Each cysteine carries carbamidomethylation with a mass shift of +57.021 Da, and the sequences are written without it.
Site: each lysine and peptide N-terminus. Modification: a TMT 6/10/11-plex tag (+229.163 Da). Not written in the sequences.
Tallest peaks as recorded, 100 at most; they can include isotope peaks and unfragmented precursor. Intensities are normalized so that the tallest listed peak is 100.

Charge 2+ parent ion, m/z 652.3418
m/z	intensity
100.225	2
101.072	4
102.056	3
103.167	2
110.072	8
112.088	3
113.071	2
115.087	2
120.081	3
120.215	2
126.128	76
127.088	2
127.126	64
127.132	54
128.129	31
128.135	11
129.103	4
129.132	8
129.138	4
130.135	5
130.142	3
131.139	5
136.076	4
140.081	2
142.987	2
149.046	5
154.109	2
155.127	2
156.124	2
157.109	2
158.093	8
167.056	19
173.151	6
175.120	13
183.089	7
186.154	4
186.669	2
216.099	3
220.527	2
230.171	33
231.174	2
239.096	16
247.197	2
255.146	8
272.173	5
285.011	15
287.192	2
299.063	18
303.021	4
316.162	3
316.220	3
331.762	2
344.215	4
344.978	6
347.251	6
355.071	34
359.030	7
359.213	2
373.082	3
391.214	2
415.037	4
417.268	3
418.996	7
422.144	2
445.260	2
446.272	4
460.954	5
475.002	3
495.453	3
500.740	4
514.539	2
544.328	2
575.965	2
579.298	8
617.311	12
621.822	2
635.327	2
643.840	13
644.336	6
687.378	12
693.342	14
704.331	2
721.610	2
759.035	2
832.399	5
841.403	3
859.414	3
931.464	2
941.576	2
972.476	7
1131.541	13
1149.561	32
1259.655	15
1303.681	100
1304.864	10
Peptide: NTGDSQVTPR
Assignment confidence: firm, 99%
Chemical formula: C50[13C]4H91N16[15N]O20
Calculated mass: 1302.6731 Da
Share of listed intensity explained: 59%
Bonds covered: 8 of 9
Precursor neutral mass: 1302.669 Da
Residues the ladder does not order: G3-D4
Explained peaks:
- 101.072: imm Q
- 112.088: imm R-NH3
- 126.128: tag reporter
- 127.126: tag reporter
- 127.132: tag reporter
- 128.129: tag reporter
- 128.135: tag reporter
- 129.132: tag reporter
- 129.138: tag reporter
- 130.135: tag reporter
- 130.142: tag reporter
- 131.139: tag reporter
- 157.109: y1-H2O
- 158.093: y1-NH3
- 175.120: y1
- 230.171: intact tag
- 231.174: intact tag M+1
- 255.146: y2-NH3
- 272.173: y2
- 316.220: a1
- 344.215: b1
- 417.268: a2
- 445.260: b2
- 617.311: b4
- 643.840: p-NH3 2+
- 644.336: p-NH3 2+ M+1
- 687.378: y6
- 704.331: b5
- 832.399: b6
- 841.403: y8-H2O
- 859.414: y8
- 931.464: b7
- 1303.681: p

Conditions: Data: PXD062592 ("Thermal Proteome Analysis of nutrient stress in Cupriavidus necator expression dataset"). Sample organism: Cupriavidus necator H16. The peptides come from proteins digested with trypsin. Data were collected on Q Exactive. Fragments with a clear isotope pattern were recalculated as singly charged ions.